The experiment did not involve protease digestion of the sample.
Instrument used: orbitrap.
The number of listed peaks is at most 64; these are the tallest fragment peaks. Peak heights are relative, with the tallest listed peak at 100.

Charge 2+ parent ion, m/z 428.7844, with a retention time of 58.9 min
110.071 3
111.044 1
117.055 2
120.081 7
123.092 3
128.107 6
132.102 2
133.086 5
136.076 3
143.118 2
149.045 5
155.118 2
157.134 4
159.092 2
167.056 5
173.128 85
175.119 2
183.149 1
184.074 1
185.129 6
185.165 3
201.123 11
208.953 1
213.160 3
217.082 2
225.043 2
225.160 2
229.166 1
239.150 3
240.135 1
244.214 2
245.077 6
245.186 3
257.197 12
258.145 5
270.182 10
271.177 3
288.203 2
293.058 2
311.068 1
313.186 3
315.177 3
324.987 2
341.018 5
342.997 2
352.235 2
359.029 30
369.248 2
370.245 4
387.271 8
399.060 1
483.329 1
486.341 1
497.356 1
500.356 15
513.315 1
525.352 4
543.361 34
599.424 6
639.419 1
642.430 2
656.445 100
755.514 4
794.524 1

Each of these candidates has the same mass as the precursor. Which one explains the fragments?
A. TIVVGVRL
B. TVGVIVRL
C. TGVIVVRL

Choice B, TVGVIVRL. Compare the matched b and y ions: 6 for A, 9 for B and 7 for C.

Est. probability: 99%
Assignments: y6 656.445 | a2 173.128 | y4 500.356 | b2 201.123 | int. GVI 270.182 | y3 387.271 | y5 599.424 | b3 258.145 | y3-NH3 370.245 | y7 755.514 | int. VI-CO 185.165 | int. VI 213.160 | y2-NH3 271.177 | y1 132.102 | y2 288.203 | int. VGVI 369.248 | y6-NH3 639.419 | y4-NH3 483.329 | b3-H2O 240.135